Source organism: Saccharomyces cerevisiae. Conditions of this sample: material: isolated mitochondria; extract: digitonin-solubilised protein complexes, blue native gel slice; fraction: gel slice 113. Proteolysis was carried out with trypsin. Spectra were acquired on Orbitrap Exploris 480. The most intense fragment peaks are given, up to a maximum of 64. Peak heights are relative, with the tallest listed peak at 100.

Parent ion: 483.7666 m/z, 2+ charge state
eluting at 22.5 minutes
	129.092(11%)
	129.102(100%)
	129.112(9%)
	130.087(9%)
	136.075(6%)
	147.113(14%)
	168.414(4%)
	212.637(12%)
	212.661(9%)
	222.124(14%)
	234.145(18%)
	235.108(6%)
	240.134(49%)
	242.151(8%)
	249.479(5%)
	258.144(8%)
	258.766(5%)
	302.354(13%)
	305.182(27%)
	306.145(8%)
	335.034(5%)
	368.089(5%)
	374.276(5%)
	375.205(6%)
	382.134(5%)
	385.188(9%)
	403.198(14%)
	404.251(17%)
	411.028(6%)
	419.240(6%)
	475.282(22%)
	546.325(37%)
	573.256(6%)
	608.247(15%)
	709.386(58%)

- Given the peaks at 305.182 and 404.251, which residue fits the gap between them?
  The gap is 99.069, which matches valine (V), residue mass 99.068.

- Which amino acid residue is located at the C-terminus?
  Lysine [K].

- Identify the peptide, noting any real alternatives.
  EKYAAVASK, confident, 99%

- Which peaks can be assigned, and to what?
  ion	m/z
y(1)-H2O	129.102
y(1)-NH3	130.087
immonium Y	136.075
y(1)	147.113
y(2)	234.145
int YA	235.108
b(2)-H2O	240.134
int AAV	242.151
b(2)	258.144
y(3)	305.182
int YAA	306.145
b(3)-H2O	403.198
y(4)	404.251
y(8)++	419.240
y(5)	475.282
y(6)	546.325
y(7)	709.386

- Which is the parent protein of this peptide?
  Protein SOP4 (SOP4, P39543), residues 226 to 234.

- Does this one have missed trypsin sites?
  missed=1; after K2.

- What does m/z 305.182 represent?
  m/z 305.182 is y(3): the last 3 residues (ASK), charge 1+.

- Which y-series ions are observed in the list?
  y1, y2, y3, y4, y5, y6, y7 and y8.